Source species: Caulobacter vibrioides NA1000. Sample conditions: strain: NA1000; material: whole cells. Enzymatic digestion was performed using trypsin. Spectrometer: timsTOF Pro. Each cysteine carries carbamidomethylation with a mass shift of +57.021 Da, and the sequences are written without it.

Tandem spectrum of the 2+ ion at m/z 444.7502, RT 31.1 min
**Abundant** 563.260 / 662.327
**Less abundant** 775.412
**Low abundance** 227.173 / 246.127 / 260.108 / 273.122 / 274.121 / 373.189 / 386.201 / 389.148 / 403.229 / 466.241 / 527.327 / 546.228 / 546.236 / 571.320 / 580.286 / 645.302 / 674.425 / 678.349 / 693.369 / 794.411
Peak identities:
* 403.229 = y3 +IDR
* 563.260 = y4 +C
* 662.327 = y5 +V
* 775.412 = y6 +I
* 227.173 = b2 +LI
* 273.122 = y2-NH3
* 386.201 = y3-NH3
* 546.236 = y4-NH3
* 645.302 = y5-NH3
* 246.127 = int CI-CO
* 260.108 = int VC
* 274.121 = int CI
* 373.189 = int IVC
* 389.148 = int CID
Candidate: LIVCIDR [near certain, 99%]
Molecular formula: C38H69N11O11S
Calculated monoisotopic mass: 887.4899 Da
Precursor mass error: -4.5 ppm
Explained intensity: 87%
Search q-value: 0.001
Protein's organism: Caulobacter vibrioides
Order taken from the database: I5-R7